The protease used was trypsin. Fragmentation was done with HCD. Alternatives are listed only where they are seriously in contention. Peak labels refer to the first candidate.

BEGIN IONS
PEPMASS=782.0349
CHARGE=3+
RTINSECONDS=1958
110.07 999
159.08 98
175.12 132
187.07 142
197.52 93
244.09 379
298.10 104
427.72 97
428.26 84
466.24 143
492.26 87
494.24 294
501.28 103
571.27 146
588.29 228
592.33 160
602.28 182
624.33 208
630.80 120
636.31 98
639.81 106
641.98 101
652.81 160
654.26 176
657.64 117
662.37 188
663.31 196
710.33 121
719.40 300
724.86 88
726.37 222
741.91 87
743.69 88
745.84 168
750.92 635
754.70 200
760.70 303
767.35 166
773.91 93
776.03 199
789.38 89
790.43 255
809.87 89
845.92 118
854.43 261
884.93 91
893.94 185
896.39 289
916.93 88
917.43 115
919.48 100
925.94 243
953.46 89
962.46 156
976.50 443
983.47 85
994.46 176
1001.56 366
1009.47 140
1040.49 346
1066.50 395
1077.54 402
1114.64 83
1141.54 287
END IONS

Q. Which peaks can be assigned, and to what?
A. 175.12 (y1), 492.26 (y4), 726.37 (y6), 854.43 (y8), 427.72 (y8 2+), 983.47 (y9), 1040.49 (y10), 1141.54 (y11), 571.27 (y11 2+), 639.81 (y12 2+), 724.86 (y14 2+), 789.38 (y15 2+), 845.92 (y16 2+), 925.94 (y17 2+), 994.46 (y18 2+), 743.69 (y21 3+), 187.07 (b2), 244.09 (b3), 494.24 (b5), 654.26 (b6), 767.35 (b7), 896.39 (b8), 1009.47 (b9), 1066.50 (b10), 602.28 (b11 2+), 652.81 (b12 2+), 745.84 (b14 2+), 809.87 (b16 2+), 428.26 (y4-CH4SO), 662.37 (y6-CH4SO), 719.40 (y7-CH4SO), 790.43 (y8-CH4SO), 919.48 (y9-CH4SO), 976.50 (y10-CH4SO), 1077.54 (y11-CH4SO), 630.80 (y12-H2O 2+), 893.94 (y17-CH4SO 2+), 916.93 (y17-H2O 2+), 917.43 (y17-NH3 2+), 962.46 (y18-CH4SO 2+), 159.08 (a2), 466.24 (a5), 760.70 (precursor-CH4SO 3+), 776.03 (precursor-H2O 3+), 298.10 (int HC[+57.0215]), 110.07 (Imm-H)

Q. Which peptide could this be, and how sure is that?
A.
#1 DAGLHC[+57.0215]LELGHTGEAGPHAM[+15.9949]VR 0.99